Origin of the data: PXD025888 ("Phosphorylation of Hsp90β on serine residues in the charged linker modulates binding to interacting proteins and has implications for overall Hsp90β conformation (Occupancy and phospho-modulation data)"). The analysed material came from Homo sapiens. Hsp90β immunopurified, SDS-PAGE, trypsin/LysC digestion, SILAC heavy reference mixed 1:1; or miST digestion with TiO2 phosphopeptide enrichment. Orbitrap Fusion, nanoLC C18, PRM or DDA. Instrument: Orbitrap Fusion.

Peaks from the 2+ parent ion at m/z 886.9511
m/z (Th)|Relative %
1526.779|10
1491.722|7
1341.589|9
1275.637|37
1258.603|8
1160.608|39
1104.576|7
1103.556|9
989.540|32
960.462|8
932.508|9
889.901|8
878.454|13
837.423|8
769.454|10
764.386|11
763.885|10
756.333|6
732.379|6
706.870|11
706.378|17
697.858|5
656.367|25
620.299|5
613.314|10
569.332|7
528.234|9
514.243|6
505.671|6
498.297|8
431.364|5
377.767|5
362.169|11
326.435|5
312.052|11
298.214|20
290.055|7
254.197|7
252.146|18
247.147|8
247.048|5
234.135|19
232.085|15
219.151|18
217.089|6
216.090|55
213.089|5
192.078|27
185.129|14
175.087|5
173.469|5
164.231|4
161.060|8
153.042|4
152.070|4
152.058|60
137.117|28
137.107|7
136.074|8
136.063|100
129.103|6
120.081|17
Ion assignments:
| m/z | ion |
|---|---|
| 185.129 | y1 |
| 298.214 | y2 |
| 569.332 | y5 |
| 656.367 | y6 |
| 769.454 | y7 |
| 932.508 | y8 |
| 989.540 | y9 |
| 1160.608 | y11 |
| 706.378 | y13^2 |
| 1526.779 | y14 |
| 763.885 | y14^2 |
| 837.423 | y15^2 |
| 247.147 | b2 |
| 362.169 | b3 |
| 613.314 | b5 |
| 1275.637 | b12 |
| 697.858 | y13-17^2 |
| 1258.603 | b12-17 |
| 219.151 | a2 |
| 878.454 | parent-17^2 |
| 252.146 | DK(+8.01) internal |
| 514.243 | FDK(+8.01)D internal |
| 120.081 | immonium F |
| 136.074 | immonium Y |
| 706.870 | y13^2 isotope |
| 764.386 | y14^2 isotope |
Top hit: VFDK(+8.01)DGNGYISAAELR(+10.01)
Assignment confidence: 99%
Competing matches: none close
Modified residues: a heavy SILAC label on K4 and a heavy SILAC label on R16; Elemental formula: C65[13C]12H119N15[15N]6O26; Calculated mass: 1771.8860 Da; Mass error: +0.9 ppm; Share of listed intensity explained: 44%; Observed mass: 1771.888 Da